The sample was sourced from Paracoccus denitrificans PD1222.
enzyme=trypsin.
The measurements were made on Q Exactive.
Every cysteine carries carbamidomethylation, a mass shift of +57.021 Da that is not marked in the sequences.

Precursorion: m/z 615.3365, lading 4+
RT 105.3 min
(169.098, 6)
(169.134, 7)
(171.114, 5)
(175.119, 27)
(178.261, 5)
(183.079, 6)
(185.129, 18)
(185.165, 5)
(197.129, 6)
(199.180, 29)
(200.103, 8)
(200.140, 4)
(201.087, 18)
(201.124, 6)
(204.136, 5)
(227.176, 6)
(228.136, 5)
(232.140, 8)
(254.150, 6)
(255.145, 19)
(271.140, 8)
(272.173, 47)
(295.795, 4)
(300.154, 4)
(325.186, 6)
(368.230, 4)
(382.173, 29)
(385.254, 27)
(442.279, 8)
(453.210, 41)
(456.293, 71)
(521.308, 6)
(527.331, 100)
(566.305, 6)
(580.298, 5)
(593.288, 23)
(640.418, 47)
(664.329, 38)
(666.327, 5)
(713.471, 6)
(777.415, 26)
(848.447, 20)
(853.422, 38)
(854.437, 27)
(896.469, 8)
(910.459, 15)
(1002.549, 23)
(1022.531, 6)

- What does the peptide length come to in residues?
  Its length is 24 residues.

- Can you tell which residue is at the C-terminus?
  Arginine (R).

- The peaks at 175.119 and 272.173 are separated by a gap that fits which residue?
  Gap: 97.054 | Match: proline (P) | Residue mass: 97.053

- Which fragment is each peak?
  527.331: y5
456.293: y4
640.418: y6
272.173: y2
853.422: b17²⁺
199.180: int LL-CO
385.254: y3
175.119: y1
854.437: b9
255.145: y2-NH3
185.129: int LA
169.134: int PV-CO
521.308: b6
197.129: int PV
169.098: b2
254.150: int PVG
1022.531: b11
227.176: int LL
325.186: b4
580.298: b12²⁺
171.114: int GL
368.230: y3-NH3

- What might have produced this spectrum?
  1. APVGPVFADPAHPYTQGLLAAIPR (prob. 99%)

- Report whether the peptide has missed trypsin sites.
  Count: 0.

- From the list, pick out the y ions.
  y1, y2, y3, y4, y5 and y6.

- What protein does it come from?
  Oligopeptide/dipeptide ABC transporter, ATPase subunit (Pden_1325, A1B1N6), residues 235 to 258.